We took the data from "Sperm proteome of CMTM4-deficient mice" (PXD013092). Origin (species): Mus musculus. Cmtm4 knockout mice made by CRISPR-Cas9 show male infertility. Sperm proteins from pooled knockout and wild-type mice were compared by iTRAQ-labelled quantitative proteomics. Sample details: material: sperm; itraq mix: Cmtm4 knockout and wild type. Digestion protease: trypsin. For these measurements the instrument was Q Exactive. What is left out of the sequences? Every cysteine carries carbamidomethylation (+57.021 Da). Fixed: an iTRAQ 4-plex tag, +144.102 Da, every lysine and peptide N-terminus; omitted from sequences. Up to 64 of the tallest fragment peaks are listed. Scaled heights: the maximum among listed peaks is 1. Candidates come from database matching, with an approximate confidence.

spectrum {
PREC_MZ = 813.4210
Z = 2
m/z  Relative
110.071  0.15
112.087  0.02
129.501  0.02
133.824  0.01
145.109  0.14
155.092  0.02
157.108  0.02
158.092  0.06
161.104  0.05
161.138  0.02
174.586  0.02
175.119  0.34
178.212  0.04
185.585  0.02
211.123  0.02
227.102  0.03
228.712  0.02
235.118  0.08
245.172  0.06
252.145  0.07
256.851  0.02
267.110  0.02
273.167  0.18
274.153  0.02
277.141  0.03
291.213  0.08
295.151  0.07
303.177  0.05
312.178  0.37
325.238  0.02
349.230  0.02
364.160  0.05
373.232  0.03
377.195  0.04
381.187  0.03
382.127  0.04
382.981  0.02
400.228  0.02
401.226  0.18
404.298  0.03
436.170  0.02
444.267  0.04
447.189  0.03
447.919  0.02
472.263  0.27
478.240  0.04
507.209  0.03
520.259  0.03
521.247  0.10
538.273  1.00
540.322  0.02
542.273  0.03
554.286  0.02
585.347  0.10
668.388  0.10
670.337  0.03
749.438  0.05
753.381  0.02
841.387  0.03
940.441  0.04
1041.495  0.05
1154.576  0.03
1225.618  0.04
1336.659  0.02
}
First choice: QQALTVSTDPEHR, high
Modified residues: only the fixed ones; Elemental formula: C65[13C]3H112N21[15N]O24; Matched intensity: 76%; Bonds covered: 9 of 12; Precursor neutral mass: 1624.827 Da; Order not fixed by the main ion series: S7-D9, P10-E11
Matched peaks: 110.07 immonium H, 112.09 immonium R-NH3, 145.11 intact tag, 157.11 y1-H2O, 158.09 y1-NH3, 175.12 y1, 227.10 int. PE, 245.17 a1, 267.11 int. EH, 273.17 b1, 295.15 y2-NH3, 312.18 y2, 364.16 int. PEH, 373.23 a2, 401.23 b2, 444.27 a3, 472.26 b3, 520.26 y4-H2O, 521.25 y9++, 538.27 y4, 585.35 b4, 668.39 b5-H2O, 841.39 y7, 940.44 y8, 1041.50 y9, 1154.58 y10, 1225.62 y11, 1336.66 y12-NH3